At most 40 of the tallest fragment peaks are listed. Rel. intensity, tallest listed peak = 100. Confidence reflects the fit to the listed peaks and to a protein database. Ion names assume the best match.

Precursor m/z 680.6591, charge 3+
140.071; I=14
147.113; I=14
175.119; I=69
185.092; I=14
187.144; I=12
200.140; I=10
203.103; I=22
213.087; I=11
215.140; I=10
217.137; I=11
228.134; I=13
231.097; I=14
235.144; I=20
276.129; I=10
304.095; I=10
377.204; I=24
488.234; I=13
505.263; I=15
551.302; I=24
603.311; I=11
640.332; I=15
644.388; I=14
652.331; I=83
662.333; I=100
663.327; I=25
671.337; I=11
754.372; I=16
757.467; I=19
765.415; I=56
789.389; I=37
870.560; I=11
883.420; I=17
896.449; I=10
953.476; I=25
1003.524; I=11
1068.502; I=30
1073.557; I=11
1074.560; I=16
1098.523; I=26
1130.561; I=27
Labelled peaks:
147.113  y1 +K
377.204  y3 +TE
505.263  y4 +Q
652.331  y5 +F
765.415  y6 +I
896.449  y7 +M
953.476  y8 +G
1068.502  y9 +D
231.097  b2 +ET
488.234  y4-NH3
213.087  b2-H2O
640.332  b6-H2O
754.372  b7-H2O
883.420  b8-H2O
203.103  a2
200.140  int. LN-CO
228.134  int. LN
304.095  int. DGM
Hits:
#1 ETADKLNEADGMIFQTEK, probability 0.99
Elemental formula: C86H138N22O33S
Calculated mass: 2038.9517 Da
Cleavages seen: 9 of 17
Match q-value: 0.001
Observed mass: 2038.955 Da
Order not fixed by the main ion series: E1-T2, A3-A9, T16-E17

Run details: The sample was taken from Maribacter sp. MAR_2009_72. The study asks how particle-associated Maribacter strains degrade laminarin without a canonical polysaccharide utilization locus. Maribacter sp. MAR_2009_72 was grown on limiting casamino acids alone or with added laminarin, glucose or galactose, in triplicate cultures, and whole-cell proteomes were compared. Sample details: strain: MAR_2009_72 (DSM 29384); material: cells; medium: HaHa_100V with 0.3 g/L casamino acids; treatment: galactose; dose: 2 g/L; time: harvest at OD600 0.25. Digestion enzyme: trypsin. The fragmentation method was HCD, and the measurements were made on Q Exactive HF.